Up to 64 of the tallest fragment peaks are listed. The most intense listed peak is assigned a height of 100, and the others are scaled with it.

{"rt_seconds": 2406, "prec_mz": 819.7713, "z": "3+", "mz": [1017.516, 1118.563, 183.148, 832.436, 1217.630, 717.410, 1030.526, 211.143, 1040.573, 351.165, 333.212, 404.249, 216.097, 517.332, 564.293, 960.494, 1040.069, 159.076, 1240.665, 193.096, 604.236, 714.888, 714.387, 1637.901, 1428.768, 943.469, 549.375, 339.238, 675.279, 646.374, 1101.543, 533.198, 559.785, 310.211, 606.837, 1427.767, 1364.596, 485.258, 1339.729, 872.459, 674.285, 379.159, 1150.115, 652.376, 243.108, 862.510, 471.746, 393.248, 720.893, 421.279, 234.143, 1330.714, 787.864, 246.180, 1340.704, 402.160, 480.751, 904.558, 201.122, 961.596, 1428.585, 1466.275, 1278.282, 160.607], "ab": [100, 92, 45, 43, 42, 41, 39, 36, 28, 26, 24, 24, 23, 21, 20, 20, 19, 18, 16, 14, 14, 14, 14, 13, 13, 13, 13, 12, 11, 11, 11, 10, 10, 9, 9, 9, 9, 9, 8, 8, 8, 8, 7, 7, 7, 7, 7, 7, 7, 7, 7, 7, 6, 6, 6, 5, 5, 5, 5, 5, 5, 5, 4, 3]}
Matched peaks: [(246.180, "y2 +VK"), (333.212, "y3 +S"), (404.249, "y4 +A"), (517.332, "y5 +L"), (646.374, "y6 +E"), (717.410, "y7 +A"), (832.436, "y8 +D"), (960.494, "y9 +Q"), (480.751, "y9²⁺"), (1017.516, "y10 +G"), (1118.563, "y11 +T"), (559.785, "y11²⁺"), (1217.630, "y12 +V"), (1330.714, "y13 +I"), (1427.767, "y14 +P"), (714.387, "y14²⁺"), (1637.901, "y16 +PL"), (1040.069, "y21²⁺"), (1150.115, "y23²⁺ +GY"), (159.076, "b2 +SA"), (216.097, "b3 +G"), (379.159, "b4 +Y"), (1030.526, "b11"), (564.293, "b12²⁺ +P"), (1240.665, "b13 +I"), (1339.729, "b14 +V"), (720.893, "b15²⁺ +T"), (943.469, "y9-NH3"), (471.746, "y9-H2O²⁺"), (1101.543, "y11-NH3"), (533.198, "b6-NH3"), (604.236, "b7-NH3"), (674.285, "b8-H2O"), (351.165, "a4"), (183.148, "internal PL-CO"), (201.122, "internal VT"), (211.143, "internal PL"), (243.108, "internal GNA"), (310.211, "internal PIV"), (339.238, "internal KPL"), (402.160, "internal TGQD"), (421.279, "internal PLPI"), (714.888, "y14²⁺ 13C"), (1040.573, "y21²⁺ 13C"), (1428.768, "y14 13C")]
What it could be:
#1 SAGYGNAAKPLPIVTGQDAELASVK (confidence 99%)
Monoisotopic mass: 2456.2911 Da; Error: +0.4 ppm; Explained intensity: 87%; Bond coverage: 17 of 24; Protein's organism: Mycolicibacterium smegmatis; Residues whose order the peaks leave open: S1-A2, G5-K9, P10-L11, V24-K25

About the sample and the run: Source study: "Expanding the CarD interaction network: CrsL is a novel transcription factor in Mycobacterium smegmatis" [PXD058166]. Sample: Mycolicibacterium smegmatis. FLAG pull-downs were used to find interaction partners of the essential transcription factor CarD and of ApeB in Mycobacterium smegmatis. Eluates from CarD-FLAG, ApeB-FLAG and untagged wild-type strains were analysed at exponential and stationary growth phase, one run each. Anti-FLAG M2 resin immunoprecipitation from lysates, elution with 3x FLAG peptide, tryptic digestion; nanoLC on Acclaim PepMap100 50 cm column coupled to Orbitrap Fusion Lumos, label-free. Sample conditions: material: cells; genotype: ApeB-FLAG; treatment: anhydrotetracycline induction; dose: 10 ng/mL anhydrotetracycline; time: stationary phase (24 h); medium: Middlebrook 7H9 with 0.2% glycerol and 0.05% Tween 80; extract: anti-FLAG immunoprecipitation eluate. Digestion was done with trypsin. Data were collected with HCD fragmentation on Orbitrap Fusion Lumos.